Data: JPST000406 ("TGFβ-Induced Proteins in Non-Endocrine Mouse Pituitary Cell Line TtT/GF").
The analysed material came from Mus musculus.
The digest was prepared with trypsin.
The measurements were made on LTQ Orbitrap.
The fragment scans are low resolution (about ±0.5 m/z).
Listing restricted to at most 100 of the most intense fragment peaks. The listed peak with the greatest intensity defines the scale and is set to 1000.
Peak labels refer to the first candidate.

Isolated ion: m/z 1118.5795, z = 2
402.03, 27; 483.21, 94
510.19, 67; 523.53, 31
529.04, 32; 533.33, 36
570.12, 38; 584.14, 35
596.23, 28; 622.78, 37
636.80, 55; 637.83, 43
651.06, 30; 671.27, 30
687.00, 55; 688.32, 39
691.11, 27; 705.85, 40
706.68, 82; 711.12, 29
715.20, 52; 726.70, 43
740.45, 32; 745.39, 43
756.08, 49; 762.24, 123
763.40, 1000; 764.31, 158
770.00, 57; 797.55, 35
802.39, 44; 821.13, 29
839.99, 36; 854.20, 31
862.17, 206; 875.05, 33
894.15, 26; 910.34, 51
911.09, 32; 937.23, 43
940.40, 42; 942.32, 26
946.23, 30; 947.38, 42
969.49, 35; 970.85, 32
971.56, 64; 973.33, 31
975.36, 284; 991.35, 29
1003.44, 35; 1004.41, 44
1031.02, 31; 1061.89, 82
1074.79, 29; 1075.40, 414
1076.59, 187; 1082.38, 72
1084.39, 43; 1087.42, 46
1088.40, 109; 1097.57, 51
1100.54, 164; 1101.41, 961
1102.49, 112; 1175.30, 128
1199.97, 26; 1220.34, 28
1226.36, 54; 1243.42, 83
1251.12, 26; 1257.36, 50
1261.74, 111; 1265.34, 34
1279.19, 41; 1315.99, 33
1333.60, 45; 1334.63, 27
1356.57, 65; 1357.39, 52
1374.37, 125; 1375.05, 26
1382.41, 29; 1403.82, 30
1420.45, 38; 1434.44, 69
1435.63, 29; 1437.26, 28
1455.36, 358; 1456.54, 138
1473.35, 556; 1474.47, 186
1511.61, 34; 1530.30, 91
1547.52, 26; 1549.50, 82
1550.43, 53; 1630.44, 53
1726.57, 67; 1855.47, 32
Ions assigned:
510.19 → y4
763.40 → y7
862.17 → y8
975.36 → y9
1088.40 → y10
1175.30 → y11
1333.60 → y13
1434.44 → y14
1549.50 → y15
1061.89 → y20^2+
687.00 → b7
1374.37 → b14
1473.35 → b15
1530.30 → b16
1726.57 → b18
570.12 → b6-H2O
1243.42 → b13-H2O
1455.36 → b15-H2O
875.05 → a9
764.31 → y7 M+1
1334.63 → y13 M+1
1435.63 → y14 M+1
1456.54 → b15-H2O M+1
1474.47 → b15 M+1
1550.43 → y15 M+1
Putative IDs:
1) GGC(cam)EAIVDTGTSLLVGPVEEVK(+6)	confident, 99%
Cleavages seen: 11 of 21
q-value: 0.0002
Residues the ladder does not order: C3-V7, G10-T11, P17-V18, E19-K22